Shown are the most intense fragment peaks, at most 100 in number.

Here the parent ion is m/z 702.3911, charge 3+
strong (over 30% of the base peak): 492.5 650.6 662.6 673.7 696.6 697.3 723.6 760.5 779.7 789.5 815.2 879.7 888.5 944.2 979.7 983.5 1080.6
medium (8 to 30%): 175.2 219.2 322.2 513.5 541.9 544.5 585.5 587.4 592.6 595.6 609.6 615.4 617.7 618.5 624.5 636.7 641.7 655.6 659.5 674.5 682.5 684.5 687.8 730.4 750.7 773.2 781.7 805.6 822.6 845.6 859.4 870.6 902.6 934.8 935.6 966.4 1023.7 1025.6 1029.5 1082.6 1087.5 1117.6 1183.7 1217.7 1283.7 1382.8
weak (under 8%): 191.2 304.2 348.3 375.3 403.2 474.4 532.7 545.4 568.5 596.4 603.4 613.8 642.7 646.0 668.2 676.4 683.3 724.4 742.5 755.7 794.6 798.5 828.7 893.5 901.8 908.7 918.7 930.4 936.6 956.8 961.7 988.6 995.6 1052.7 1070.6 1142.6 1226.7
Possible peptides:
* RPGVTLVVGGSGHQTDQLKR (almost certain)
Modified residues: none | Formula: C89H153N31O28 | Error: +0.6 ppm | Explained intensity: 43% | Bonds covered: 14 of 19 | Precursor neutral mass: 2104.151 Da
Peak assignments: y1 175.2, y8^2 513.5, y9^2 541.9, y4 544.5, y4 13C 545.4, y10^2 585.5, b13^2 609.6, y11^2 613.8, b6 624.5, y19^3 650.6, y5 659.5, b14^2 673.7, precursor-18^3 696.6, b7 723.6, b7 13C 724.4, y6-18 742.5, y6 760.5, b16^2 781.7, a8 794.6, b8-17 805.6, b8 822.6, b17^2 845.6, y7-18 870.6, b9 879.7, y7 888.5, b19^2 or y19-18^2 966.4, b11 1023.7, y8 1025.6, b12 1080.6, y9 1082.6, b13 1217.7, y11 1226.7, y12 1283.7, y13 1382.8

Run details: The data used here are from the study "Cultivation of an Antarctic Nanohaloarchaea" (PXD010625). Digested with trypsin. The mass spectrometer used for acquisition was Orbitrap Fusion Lumos. The fragment scans are low resolution (about ±0.5 m/z).